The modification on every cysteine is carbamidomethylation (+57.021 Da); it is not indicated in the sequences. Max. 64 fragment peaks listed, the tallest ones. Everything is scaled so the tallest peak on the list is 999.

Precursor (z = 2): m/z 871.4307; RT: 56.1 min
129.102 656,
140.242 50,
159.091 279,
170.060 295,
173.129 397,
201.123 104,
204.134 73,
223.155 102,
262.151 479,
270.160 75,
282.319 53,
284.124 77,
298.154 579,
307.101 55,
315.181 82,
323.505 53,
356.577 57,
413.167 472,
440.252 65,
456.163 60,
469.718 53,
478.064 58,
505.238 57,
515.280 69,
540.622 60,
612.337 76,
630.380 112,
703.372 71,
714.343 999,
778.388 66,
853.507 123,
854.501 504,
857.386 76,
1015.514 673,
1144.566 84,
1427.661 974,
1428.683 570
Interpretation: WKPGEEPAGSVVQDSR, 0.90
PTMs: none | Molecular formula: C75H116N22O26 | Bond coverage: 7 of 15 | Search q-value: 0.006 | Protein match: ubiquitinyl hydrolase 1 (NEMVEDRAFT_v1g125202, A7SNS9) | Protein's organism: Nematostella vectensis
Identified fragments:
ion	m/z
imm W	159.091
y2	262.151
int PGE	284.124
b2-NH3	298.154
b2	315.181
int PGEE	413.167
y4	505.238
y6	703.372
y14++	714.343
y15++	778.388
y10	1015.514
y11	1144.566
y14	1427.661

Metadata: The sample was sourced from Nematostella vectensis. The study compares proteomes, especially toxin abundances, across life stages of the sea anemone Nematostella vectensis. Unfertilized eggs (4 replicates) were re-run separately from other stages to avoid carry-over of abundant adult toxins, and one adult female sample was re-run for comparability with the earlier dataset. Cleaved with trypsin. Instrument: Q Exactive, HCD.